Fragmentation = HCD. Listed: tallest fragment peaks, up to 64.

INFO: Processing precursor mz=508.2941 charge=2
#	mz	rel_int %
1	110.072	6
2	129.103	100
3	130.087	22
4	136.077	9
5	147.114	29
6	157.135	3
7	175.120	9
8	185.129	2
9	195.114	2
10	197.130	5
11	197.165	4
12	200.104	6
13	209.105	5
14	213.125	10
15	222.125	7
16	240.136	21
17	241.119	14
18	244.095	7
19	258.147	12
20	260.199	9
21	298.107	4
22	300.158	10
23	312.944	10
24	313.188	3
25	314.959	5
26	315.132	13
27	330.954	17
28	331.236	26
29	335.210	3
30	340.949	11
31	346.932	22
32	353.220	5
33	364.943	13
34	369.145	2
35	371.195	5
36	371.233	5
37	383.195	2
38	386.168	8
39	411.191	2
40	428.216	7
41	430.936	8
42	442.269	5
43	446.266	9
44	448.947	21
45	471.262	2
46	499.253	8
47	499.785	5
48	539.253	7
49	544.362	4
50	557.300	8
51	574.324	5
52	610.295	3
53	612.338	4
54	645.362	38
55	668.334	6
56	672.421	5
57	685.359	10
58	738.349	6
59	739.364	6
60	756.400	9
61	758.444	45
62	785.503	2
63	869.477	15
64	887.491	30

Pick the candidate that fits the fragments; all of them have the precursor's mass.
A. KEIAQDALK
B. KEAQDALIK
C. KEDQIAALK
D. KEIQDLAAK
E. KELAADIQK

Best fit: A

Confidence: near certain
Peak labels:
129.10  y1-18
130.09  y1-17
147.11  y1
157.14  int. IA-28
185.13  int. IA
200.10  int. AQ
213.13  b4-17^2
240.14  b2-18
241.12  b2-17
244.10  int. QD
258.15  b2
260.20  y2
300.16  int. DAL
313.19  int. IAQ
315.13  int. AQD
331.24  y3
353.22  b3-18
371.23  b3
386.17  int. AQDA
428.22  int. IAQD
442.27  b4
446.27  y4
499.79  prec-17^2
557.30  y5-17
574.32  y5
645.36  y6
668.33  b6-17
685.36  b6
739.36  b7-17
756.40  b7
758.44  y7
869.48  b8
887.49  y8